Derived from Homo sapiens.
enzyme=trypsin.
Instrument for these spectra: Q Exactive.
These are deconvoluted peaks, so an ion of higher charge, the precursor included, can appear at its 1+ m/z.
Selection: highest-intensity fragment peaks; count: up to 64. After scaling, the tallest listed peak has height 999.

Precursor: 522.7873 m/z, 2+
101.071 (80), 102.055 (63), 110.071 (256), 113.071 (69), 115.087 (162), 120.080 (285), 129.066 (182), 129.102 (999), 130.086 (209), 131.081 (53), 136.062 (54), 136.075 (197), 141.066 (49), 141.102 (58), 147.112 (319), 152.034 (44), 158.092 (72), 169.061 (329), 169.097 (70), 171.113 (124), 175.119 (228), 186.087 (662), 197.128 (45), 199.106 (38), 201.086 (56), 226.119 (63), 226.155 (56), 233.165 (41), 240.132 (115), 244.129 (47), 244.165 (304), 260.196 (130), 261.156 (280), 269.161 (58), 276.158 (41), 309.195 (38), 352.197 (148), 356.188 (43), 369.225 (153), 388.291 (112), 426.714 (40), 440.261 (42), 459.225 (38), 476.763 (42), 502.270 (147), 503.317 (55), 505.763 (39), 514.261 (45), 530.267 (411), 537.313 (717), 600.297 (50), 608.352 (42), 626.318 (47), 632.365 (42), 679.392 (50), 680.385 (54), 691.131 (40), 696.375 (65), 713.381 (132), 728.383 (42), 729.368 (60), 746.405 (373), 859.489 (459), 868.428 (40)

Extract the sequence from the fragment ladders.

The 2+ precursor ion, m/z 522.7873, has neutral mass 1043.560 Da.

The y series goes from the C-terminus, and its starting value is water plus a proton (19.018):
y1 147.112: +128.094 = K
y2 260.196: +113.084 = L/I
y3 388.291: +128.095 = K
y4 503.317: +115.026 = D
y5 632.365: +129.048 = E
y6 746.405: +114.040 = N
y7 859.489: +113.084 = L/I
Step from the final y ion to the whole peptide (MH+): 185.08 = a mass that would fit A + N, or G + Q

Reading, N- to C-terminus: <gap 185.08>LNEDKLK (unresolved stretches are given as masses). Read L as L or I.

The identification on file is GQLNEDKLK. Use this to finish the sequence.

Gap 185.08 -> GQ (185.080)
Whole peptide: calculated 1043.561 Da, measured 1043.560.

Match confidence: 99%
Ion assignments:
101.071  Q immonium
102.055  E immonium
129.102  y1-H2O
130.086  y1-NH3
147.112  y1
158.092  a2
169.061  b2-NH3
186.087  b2
260.196  y2
388.291  y3
503.317  y4
632.365  y5
728.383  y6-H2O
729.368  y6-NH3
746.405  y6
859.489  y7